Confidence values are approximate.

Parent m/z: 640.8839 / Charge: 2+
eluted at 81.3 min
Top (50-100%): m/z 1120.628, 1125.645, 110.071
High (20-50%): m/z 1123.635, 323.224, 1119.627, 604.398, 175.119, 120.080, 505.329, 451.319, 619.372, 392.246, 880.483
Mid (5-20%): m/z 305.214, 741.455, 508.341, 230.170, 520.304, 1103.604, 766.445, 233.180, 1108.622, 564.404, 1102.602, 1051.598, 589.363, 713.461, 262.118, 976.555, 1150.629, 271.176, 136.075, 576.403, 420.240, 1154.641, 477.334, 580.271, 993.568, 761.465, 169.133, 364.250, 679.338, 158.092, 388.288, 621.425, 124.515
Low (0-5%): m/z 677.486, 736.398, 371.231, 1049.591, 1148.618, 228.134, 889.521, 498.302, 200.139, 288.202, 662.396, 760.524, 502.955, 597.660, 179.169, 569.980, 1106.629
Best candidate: (tmtpro)-SQVFNILR
How sure: high
Molecular formula: C52[13C]7H98N14[15N]2O15
Calculated mass: 1279.7573 Da
Bonds covered: 7 of 7
Protein's organism: Homo sapiens
Measured neutral mass: 1279.753 Da
Peak assignments: y1 175.119 | y2 288.202 | y5 662.396 | y6 761.465 | y7 889.521 | b1 392.246 | b2 520.304 | b3 619.372 | b4 766.445 | b5 880.483 | b6 993.568 | y1-NH3 158.092 | y2-NH3 271.176 | y4-NH3 498.302 | a1 364.250 | F immonium 120.080 | cleaved tag 305.214

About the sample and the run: Source species: Homo sapiens. The proteins had been digested by trypsin. MS/MS on Orbitrap Exploris 480, fragmentation by HCD.